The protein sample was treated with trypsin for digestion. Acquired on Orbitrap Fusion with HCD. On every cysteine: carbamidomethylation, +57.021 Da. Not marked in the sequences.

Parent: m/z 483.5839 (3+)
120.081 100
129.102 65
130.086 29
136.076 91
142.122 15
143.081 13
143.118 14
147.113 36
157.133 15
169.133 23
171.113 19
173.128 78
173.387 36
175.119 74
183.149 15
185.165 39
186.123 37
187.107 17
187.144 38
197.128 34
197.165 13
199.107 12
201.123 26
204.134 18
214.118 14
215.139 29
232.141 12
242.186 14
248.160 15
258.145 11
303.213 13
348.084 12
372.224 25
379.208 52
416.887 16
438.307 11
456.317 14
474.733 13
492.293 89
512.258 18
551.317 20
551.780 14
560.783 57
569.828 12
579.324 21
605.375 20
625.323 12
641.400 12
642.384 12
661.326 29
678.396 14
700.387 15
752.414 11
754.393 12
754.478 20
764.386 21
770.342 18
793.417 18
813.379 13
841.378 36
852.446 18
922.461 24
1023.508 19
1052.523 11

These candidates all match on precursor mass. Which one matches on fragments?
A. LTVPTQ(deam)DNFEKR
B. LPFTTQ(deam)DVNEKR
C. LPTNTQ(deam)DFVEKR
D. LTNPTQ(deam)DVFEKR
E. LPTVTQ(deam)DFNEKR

Answer: D (LTNPTQ(deam)DVFEKR). Matched b and y fragment ions: 4 for A, 2 for B, 7 for C, 10 for D and 2 for E.

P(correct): 0.99
Explained peaks:
y1+: 175.119
y2+: 303.213
y4+: 579.324
y5+: 678.396
y6+: 793.417
y7+: 922.461
y8+: 1023.508
y8++: 512.258
y9++: 560.783
b2+: 215.139
y9-H2O++: 551.780
b2-H2O+: 197.128
a2+: 187.144
immonium F: 120.081